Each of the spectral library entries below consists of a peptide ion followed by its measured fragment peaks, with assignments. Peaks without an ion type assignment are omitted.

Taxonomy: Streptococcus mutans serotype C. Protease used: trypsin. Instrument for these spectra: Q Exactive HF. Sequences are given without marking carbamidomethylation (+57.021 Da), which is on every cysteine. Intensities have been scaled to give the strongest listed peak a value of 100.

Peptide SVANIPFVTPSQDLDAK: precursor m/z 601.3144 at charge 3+
mz:129.102; relInt:20; annotation:y1-H2O
mz:130.086; relInt:6; annotation:y1-NH3
mz:143.117; relInt:10; annotation:internal-VA-CO
mz:147.112; relInt:11; annotation:y1
mz:159.112; relInt:77; annotation:a2
mz:171.112; relInt:8; annotation:internal-VA
mz:186.087; relInt:21; annotation:internal-AN
mz:187.107; relInt:29; annotation:b2
mz:200.138; relInt:7; annotation:y2-H2O
mz:201.122; relInt:7; annotation:y2-NH3
mz:217.132; relInt:22; annotation:internal-PF-CO
mz:218.150; relInt:26; annotation:y2
mz:245.127; relInt:31; annotation:internal-PF
mz:258.143; relInt:6; annotation:b3
mz:295.139; relInt:6; annotation:internal-PSQ-H2O
mz:299.170; relInt:6; annotation:internal-ANI
mz:313.149; relInt:6; annotation:internal-PSQ
mz:333.175; relInt:8; annotation:y3
mz:344.196; relInt:19; annotation:internal-PFV
mz:372.186; relInt:16; annotation:b4
mz:428.175; relInt:16; annotation:internal-PSQD
mz:437.217; relInt:23; annotation:y8^2+
mz:445.244; relInt:11; annotation:internal-PFVT
mz:446.258; relInt:13; annotation:y4
mz:457.277; relInt:7; annotation:a5
mz:467.257; relInt:8; annotation:b5-H2O
mz:468.245; relInt:12; annotation:b5-NH3
mz:485.270; relInt:25; annotation:b5
mz:541.261; relInt:6; annotation:internal-PSQDL
mz:561.287; relInt:11; annotation:y5
mz:582.327; relInt:6; annotation:b6
mz:650.329; relInt:6; annotation:y12-H2O^2+
mz:672.314; relInt:6; annotation:y6-NH3
mz:689.345; relInt:10; annotation:y6
mz:729.391; relInt:11; annotation:b7
mz:776.376; relInt:32; annotation:y7
mz:828.464; relInt:6; annotation:b8
mz:855.421; relInt:10; annotation:y8-H2O
mz:873.428; relInt:100; annotation:y8
mz:974.475; relInt:29; annotation:y9
mz:1073.538; relInt:11; annotation:y10
mz:1317.662; relInt:9; annotation:y12
Probability: 99%

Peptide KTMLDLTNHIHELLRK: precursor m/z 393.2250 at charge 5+
mz:147.113; relInt:18; annotation:y1
mz:230.150; relInt:17; annotation:b2
mz:353.156; relInt:46; annotation:internal-TNH
mz:361.190; relInt:45; annotation:b3
mz:398.244; relInt:10; annotation:y6^2+
mz:466.241; relInt:11; annotation:internal-LTNH
mz:523.319; relInt:18; annotation:y8^2+
mz:529.380; relInt:32; annotation:y4
mz:589.299; relInt:31; annotation:b5
mz:622.345; relInt:18; annotation:y10-NH3^2+
mz:630.862; relInt:29; annotation:y10^2+
mz:631.363; relInt:39; annotation:y10^2+ iso1
mz:658.422; relInt:65; annotation:y5
mz:795.483; relInt:100; annotation:y6
mz:908.564; relInt:32; annotation:y7
Probability: 99%